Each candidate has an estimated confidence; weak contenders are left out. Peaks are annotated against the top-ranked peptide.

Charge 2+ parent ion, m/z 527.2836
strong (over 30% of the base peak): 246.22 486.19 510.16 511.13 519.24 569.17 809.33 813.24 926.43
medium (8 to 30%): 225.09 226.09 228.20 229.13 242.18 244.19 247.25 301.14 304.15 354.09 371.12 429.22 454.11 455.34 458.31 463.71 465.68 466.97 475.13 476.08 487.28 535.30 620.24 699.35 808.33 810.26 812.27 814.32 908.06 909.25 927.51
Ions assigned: y2 = 246.22, y5 = 535.30, y7 = 812.27, b2 = 242.18, b4 = 519.24, b7 = 808.33, y2-H2O = 228.20, y2-NH3 = 229.13, b2-NH3 = 225.09
Candidate: KINYSSDVK (almost certain)
PTMs: none | Chemical formula: C46H76N12O16 | Mass error: +2.3 ppm | Bond coverage: 3 of 8

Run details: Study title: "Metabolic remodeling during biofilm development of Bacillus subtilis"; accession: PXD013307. Sample: Bacillus subtilis subsp. subtilis NCIB 3610 = ATCC 6051 = DSM 10. Conditions of this sample: strain: NCIB 3610; material: pellicle biofilm cells; time: 32 h. Proteins were subjected to digestion with trypsin. Precursors were fragmented using HCD. Fragment m/z values are accurate only to about 0.5.